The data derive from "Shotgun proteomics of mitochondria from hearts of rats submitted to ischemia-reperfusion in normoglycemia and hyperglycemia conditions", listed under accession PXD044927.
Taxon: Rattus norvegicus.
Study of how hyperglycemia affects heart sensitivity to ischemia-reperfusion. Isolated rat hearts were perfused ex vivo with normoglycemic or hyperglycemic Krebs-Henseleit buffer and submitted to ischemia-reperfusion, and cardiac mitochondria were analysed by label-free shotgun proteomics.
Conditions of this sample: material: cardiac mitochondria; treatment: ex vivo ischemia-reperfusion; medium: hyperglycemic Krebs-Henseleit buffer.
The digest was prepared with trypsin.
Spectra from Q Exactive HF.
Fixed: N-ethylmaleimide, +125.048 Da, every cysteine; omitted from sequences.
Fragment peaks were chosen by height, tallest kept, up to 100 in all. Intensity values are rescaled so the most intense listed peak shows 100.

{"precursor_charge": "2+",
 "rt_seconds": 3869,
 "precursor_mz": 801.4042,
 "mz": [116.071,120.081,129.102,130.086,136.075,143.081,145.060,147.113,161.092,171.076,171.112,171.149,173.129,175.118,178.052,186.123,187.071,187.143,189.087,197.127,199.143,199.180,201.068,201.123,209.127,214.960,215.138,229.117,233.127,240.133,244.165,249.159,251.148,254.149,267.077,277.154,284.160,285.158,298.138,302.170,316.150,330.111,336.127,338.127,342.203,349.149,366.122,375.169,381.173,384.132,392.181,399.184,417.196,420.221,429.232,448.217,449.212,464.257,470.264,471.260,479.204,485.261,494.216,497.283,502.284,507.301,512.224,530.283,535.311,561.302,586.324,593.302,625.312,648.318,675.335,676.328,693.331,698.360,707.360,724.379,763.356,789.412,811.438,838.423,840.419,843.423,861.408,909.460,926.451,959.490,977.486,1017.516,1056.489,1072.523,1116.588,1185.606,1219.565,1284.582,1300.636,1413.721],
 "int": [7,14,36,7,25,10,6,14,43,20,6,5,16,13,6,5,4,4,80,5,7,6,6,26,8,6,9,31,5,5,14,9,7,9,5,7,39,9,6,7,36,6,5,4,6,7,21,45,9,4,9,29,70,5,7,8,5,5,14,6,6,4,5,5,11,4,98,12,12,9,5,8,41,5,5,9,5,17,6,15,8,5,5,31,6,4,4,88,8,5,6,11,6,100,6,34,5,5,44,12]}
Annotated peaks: 147.113 y1, 375.169 y2, 512.224 y3, 625.312 y4, 724.379 y5, 838.423 y6, 909.460 y7, 1072.523 y8, 1185.606 y9, 593.302 y9^2, 1300.636 y10, 1413.721 y11, 707.360 y11^2, 189.087 b2, 302.170 b3, 417.196 b4, 530.283 b5, 977.486 b9, 129.102 y1-H2O, 130.086 y1-NH3, 494.216 y3-H2O, 698.360 y11-H2O^2, 171.076 b2-H2O, 284.160 b3-H2O, 399.184 b4-H2O, 675.335 b6-H2O, 959.490 b9-H2O, 161.092 a2, 502.284 a5, 173.129 internal SL-CO, 201.123 internal SL, 229.117 internal LD, 249.159 internal LY-CO, 251.148 internal IH, 277.154 internal LY, 285.158 internal ANV, 298.138 internal SLD-H2O, 316.150 internal SLD, 338.127 internal HC-CO, 342.203 internal LDL, 349.149 internal YAN, 366.122 internal HC, 392.181 internal DLY, 429.232 internal SLDL, 448.217 internal YANV, 464.257 internal NVIH, 479.204 internal IHC, 136.075 immonium Y
Potential peptides:
1) TSLDLYANVIHCK, probability 0.99
Mods: only the fixed ones | Calculated mass: 1600.7919 Da | Precursor error: +1.2 ppm | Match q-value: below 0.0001 | Order taken from the database: T1-S2